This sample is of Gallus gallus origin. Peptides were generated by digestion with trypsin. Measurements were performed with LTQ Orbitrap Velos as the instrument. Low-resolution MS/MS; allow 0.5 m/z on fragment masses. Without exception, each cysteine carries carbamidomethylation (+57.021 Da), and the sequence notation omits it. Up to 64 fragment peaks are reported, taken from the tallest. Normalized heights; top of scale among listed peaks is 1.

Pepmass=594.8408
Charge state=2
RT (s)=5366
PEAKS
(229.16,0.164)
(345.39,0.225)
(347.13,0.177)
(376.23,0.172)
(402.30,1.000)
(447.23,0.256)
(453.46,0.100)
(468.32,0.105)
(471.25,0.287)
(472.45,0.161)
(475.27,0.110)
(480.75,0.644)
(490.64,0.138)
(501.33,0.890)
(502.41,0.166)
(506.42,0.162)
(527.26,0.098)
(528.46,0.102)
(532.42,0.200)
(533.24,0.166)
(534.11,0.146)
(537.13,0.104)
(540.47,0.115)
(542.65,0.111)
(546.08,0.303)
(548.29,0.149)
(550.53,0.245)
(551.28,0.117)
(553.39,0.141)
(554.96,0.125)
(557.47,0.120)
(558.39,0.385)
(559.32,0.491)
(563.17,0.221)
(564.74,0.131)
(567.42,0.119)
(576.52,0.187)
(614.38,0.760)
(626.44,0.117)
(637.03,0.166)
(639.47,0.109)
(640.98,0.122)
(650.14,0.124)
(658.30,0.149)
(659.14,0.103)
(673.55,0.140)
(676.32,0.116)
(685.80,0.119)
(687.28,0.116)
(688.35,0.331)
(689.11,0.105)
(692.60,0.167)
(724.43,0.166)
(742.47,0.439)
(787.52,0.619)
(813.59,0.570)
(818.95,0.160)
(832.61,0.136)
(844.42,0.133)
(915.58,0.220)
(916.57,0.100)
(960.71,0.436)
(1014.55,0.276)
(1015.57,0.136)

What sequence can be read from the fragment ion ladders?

A precursor at m/z 594.8408 with charge 2+ means a neutral mass of 1187.667 Da.

y series (read from the C-terminus; start 19.018, water plus a proton):
y(n) 345.39: +326.37 = maybe Y + Y
y(n) 402.30: +56.91 = G
y(n) 501.33: +99.03 = V
y(n) 614.38: +113.05 = L/I
y(n) 742.47: +128.09 = K/Q
y(n) 813.59: +71.12 = A
y(n) 960.71: +147.12 = F
The gap from the last y ion to the whole peptide (MH+) is 227.96, which corresponds to possibly D + L/I, or E + V, or M + P, or N + N

Stepping through the b ions from the N-terminus, beginning from a proton (1.007):
b2 229.16: +228.15 = possibly D + L/I, or E + V, or M + P, or N + N
b3 376.23: +147.07 = F
b4 447.23: +71.00 = A
b6 688.35: +241.12 = possibly K/Q + L/I
b7 787.52: +99.17 = V
b8 844.42: +56.90 = G
b9 915.58: +71.16 = A
b10 1014.55: +98.97 = V
MH+ - H2O - last b ion: 156.11 = R

So far the sequence reads {228.15}FA(K/Q)LVGAVR, with masses in place of the unread parts. Each L may be isoleucine.

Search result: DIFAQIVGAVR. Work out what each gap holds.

DI accounts for the 228.15 gap (calc. 228.111).
The peptide's calculated mass is 1187.666 Da.

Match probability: 99%
Peak identities: 229.16 (b2) | 345.39 (y3) | 376.23 (b3) | 402.30 (y4) | 447.23 (b4) | 480.75 (y9++) | 501.33 (y5) | 502.41 (y5 isotope) | 614.38 (y6) | 688.35 (b6) | 742.47 (y7) | 787.52 (b7) | 813.59 (y8) | 844.42 (b8) | 915.58 (b9) | 916.57 (b9 isotope) | 960.71 (y9) | 1014.55 (b10) | 1015.57 (b10 isotope)